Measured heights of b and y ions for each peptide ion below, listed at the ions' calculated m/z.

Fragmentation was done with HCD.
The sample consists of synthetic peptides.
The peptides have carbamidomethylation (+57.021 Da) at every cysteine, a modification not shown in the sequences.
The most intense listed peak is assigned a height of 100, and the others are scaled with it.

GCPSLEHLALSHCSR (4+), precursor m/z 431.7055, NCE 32
830.394 [100] y7
646.273 [73] y5
705.351 [56] y12++
759.357 [51] y6
422.182 [44] y3
218.059 [43] b2
540.772 [42] y9++
943.478 [41] y8
559.241 [34] y4
502.921 [26] y13+++
605.293 [22] y10++
280.124 [21] y4++
323.640 [20] y5++
415.701 [16] y7++
661.835 [16] y11++
470.570 [14] y12+++
472.243 [12] y8++
360.850 [11] y9+++
175.119 [10] y1
262.151 [7] y2
441.559 [7] y11+++
1080.537 [6] y9
1209.579 [2] y10

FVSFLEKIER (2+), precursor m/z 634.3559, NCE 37
1021.568 [100] y8
674.383 [42] y5
787.467 [40] y6
545.341 [32] y4
247.144 [29] b2
175.119 [24] y1
934.536 [22] y7
511.287 [17] y8++
334.176 [13] b3
417.246 [11] y3
394.237 [9] y6++
467.771 [9] y7++
304.162 [7] y2
1120.636 [6] y9
560.822 [5] y9++

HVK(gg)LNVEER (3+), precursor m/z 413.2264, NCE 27
433.204 [100] y3
532.273 [69] y4
175.119 [32] y1
304.162 [30] y2
646.315 [26] y5
592.357 [16] b4
706.399 [15] b5
237.135 [14] b2
296.682 [11] b4++
403.238 [8] b6++
266.640 [7] y4++
353.703 [6] b5++
380.203 [4] y6++
501.272 [3] y7++

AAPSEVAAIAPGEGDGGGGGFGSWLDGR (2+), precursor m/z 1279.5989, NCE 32
555.277 [100] b6
697.352 [83] b8
626.314 [71] b7
1677.725 [71] y18
232.140 [60] y2
810.436 [45] b9
1222.560 [38] y13
1748.762 [31] y19
881.473 [20] b10
347.167 [13] y3
1394.608 [12] y15
790.384 [10] y7
839.366 [9] y18++
460.251 [8] y4
646.331 [7] y5
1580.672 [7] y17
175.119 [6] y1
874.885 [5] y19++
1051.496 [5] y10
1165.538 [5] y12
1932.883 [5] y21
240.134 [4] b3
994.474 [4] y9
1108.517 [4] y11
327.166 [3] b4
733.363 [3] y6
1523.651 [3] y16
937.453 [2] y8
1337.587 [2] y14

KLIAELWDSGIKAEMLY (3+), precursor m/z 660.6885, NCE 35
182.081 [100] y1
295.165 [15] y2
668.434 [14] b6
777.930 [12] b14++
355.270 [9] b3
555.350 [9] b5
1226.678 [8] b11
242.186 [5] b2
426.307 [5] b4
843.450 [5] b15++
854.513 [5] b7
713.409 [4] b13++
969.540 [4] b8
1113.594 [4] b10
754.380 [2] y6
1056.572 [2] b9
899.992 [1] b16++

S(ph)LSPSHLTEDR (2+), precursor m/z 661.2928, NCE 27
477.736 [100] y8++
521.252 [62] y9++
954.464 [60] y8
520.236 [22] y4
290.146 [21] y2
633.320 [21] y5
175.119 [18] y1
857.411 [18] y7
385.693 [15] y6++
770.379 [14] y6
577.794 [12] y10++
281.090 [11] b2
368.122 [8] b3
429.209 [8] y7++
1041.496 [7] y9
419.188 [5] y3
1032.440 [3] b9
802.349 [2] b7

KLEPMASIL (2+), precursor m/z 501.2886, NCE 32
757.391 [100] b7
132.102 [77] y1
670.359 [32] b6
870.475 [30] b8
371.229 [24] b3
599.322 [20] b5
245.186 [18] y2
468.282 [12] b4
379.199 [6] b7++
631.348 [4] y6
242.186 [3] b2
335.683 [3] b6++